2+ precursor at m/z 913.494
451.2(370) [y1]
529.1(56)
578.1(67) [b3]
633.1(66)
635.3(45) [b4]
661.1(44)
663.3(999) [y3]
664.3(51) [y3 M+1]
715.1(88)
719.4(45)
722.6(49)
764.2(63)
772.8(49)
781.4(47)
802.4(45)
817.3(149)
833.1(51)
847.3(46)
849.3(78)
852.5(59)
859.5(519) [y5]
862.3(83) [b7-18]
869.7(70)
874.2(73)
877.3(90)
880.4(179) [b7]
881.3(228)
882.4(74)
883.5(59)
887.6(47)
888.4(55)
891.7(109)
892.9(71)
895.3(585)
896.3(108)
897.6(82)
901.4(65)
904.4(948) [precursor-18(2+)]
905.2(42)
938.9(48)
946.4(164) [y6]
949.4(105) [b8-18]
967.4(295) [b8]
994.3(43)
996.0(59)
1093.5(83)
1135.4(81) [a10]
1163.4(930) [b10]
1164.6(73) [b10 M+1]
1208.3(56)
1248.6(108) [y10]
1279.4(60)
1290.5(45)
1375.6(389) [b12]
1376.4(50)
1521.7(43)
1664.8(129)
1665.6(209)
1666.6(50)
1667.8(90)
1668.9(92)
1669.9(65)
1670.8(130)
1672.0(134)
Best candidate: (+304.21)-GSEGSGTSPVPDK(+304.21)
How sure: firm, 99%
Mods: a TMTpro tag on the N-terminus and a TMTpro tag on K13
Molecular formula: C65[13C]14H130N16[15N]4O28
Calculated monoisotopic mass: 1824.9715 Da
Cleavages seen: 6 of 12
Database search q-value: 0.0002
Protein: Small ribosomal subunit protein uS2m (Mrps2, Q924T2)
Residues: 275-287
Observed mass: 1824.973 Da
Residues the ladder does not order: G1-E3, S5-T7, P9-V10, P11-D12

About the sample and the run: Source species: Mus musculus. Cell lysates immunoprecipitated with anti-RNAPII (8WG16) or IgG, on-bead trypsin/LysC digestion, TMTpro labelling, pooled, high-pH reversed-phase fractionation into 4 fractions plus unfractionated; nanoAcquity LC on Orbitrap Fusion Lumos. The sample: strain: E14 embryonic stem cells, DPY30-mAID; material: cells; extract: immunoprecipitate; mixed conditions: vehicle (DMSO) 0 h and auxin 8 h; anti-RNA polymerase II and IgG control pull-downs. Cleaved with trypsin. Tandem mass spectra were obtained on Orbitrap Fusion Lumos by means of CID fragmentation. Expect fragment mass errors of up to 0.5 m/z.